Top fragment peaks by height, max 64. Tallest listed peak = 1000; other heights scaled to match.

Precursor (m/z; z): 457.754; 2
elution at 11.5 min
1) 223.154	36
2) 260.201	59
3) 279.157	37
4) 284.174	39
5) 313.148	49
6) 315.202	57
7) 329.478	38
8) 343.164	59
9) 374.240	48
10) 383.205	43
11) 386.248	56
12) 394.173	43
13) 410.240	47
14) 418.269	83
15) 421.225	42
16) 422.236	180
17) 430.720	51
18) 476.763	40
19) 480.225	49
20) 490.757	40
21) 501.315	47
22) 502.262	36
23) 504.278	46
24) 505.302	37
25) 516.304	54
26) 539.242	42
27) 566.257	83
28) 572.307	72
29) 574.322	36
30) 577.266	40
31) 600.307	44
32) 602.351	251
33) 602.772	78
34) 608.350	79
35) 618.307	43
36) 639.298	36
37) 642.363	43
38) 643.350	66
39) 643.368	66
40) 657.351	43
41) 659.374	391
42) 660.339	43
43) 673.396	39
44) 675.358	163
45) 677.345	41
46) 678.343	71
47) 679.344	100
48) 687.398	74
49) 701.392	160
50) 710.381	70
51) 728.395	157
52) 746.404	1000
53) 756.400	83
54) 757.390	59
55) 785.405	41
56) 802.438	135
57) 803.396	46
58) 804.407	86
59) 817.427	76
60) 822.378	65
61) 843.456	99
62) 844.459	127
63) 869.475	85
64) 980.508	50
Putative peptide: APSGPSGTLK
ID confidence: very strong
Other contenders: none in contention
Chemical formula: C39H67N11O14
Calculated monoisotopic mass: 913.4869 Da
Explained intensity: 42%
Cleavages seen: 7 of 9
From protein: Fascin (FSCN1, Q16658)
Residues: 232-241
Peptide ends: one end was not made by the enzyme
Explained peaks: 260.201 (y2), 418.269 (y4), 505.302 (y5), 602.351 (y6), 659.374 (y7), 746.404 (y8), 843.456 (y9), 422.236 (y9^2), 313.148 (b4), 728.395 (y8-H2O), 343.164 (PSGT internal)

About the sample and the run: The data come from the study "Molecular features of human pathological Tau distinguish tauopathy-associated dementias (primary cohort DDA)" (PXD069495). Species of origin: Homo sapiens. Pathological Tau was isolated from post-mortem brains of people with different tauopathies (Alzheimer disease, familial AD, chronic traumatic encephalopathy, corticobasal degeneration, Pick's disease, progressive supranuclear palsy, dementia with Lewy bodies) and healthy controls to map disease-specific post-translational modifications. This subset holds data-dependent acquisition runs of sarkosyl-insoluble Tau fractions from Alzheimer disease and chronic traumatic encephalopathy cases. Sample conditions: material: cerebral cortex; clinical group: chronic traumatic encephalopathy; extract: sarkosyl-insoluble fraction. Proteolysis was carried out with trypsin. Measured on timsTOF Pro.